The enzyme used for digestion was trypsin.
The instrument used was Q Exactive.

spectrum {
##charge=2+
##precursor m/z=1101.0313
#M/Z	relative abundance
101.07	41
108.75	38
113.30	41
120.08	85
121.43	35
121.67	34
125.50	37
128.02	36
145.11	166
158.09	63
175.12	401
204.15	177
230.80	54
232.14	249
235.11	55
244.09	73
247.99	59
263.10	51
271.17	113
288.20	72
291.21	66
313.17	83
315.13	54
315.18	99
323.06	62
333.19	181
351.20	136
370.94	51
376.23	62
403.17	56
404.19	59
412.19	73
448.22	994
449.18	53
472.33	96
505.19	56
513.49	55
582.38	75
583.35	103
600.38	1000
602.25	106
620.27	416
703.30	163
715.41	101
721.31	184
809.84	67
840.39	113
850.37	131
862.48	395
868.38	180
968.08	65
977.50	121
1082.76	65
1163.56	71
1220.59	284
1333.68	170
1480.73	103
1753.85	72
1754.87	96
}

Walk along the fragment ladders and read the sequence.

With m/z 1101.0313 and charge 2+, the precursor has a neutral mass of 2200.048 Da.

Starting from water plus a proton (19.018), the y series reads from the C-terminus:
y1 175.12: +156.10 = R
y2 288.20: +113.08 = L/I
y4 472.33: +184.13 = maybe A + L/I; order not shown
y5 600.38: +128.05 = Q
y6 715.41: +115.03 = D
y7 862.48: +147.07 = F
y8 977.50: +115.02 = D
y(n) 1163.56: +186.06 = maybe W, or A + D, or E + G; order not shown
y(n) 1220.59: +57.03 = G
y(n) 1333.68: +113.09 = L/I
y(n) 1480.73: +147.05 = F
Mass difference, last y ion to MH+: 720.33 = a gap that this step does not resolve

b ions read from the N-terminal end; the starting point is a proton (1.007):
b1 232.14: +231.13 = S with the terminal +144.10
b2 333.19: +101.05 = T
b3 448.22: +115.03 = tentatively D
b5 620.27: +172.05 = maybe D + G; order not shown
b6 721.31: +101.04 = T
b7 868.38: +147.07 = F

Result: [iTRAQ4plex]-ST[115.03][172.05]TFLG[186.06]DFDQ[184.13]LR, incomplete where a mass is shown. L = Leu or Ile.

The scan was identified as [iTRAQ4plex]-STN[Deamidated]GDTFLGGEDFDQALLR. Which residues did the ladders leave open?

N[Deamidated] weighs 115.027, for the gap of 115.03.
GD weighs 172.048, for the gap of 172.05.
GE weighs 186.064, for the gap of 186.06.
AL weighs 184.121, for the gap of 184.13.
The peptide's calculated mass is 2200.041 Da.

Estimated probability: 0.99
Peaks accounted for: 101.07 Imm-Q; 120.08 Imm-F; 145.11 tag ion; 158.09 y1-17; 175.12 y1; 204.15 a1; 232.14 b1; 235.11 int DF-28; 244.09 int DQ; 263.10 int DF; 271.17 y2-17; 288.20 y2; 315.13 int DQA; 315.18 b2-18; 333.19 b2; 448.22 b3; 472.33 y4; 583.35 y5-17; 600.38 y5; 602.25 b5-18; 620.27 b5; 703.30 b6-18; 715.41 y6; 721.31 b6; 840.39 a7; 850.37 b7-18; 862.48 y7; 868.38 b7; 977.50 y8; 1163.56 y10; 1220.59 y11; 1333.68 y12; 1480.73 y13; 1753.85 y16; 1754.87 y16 M+1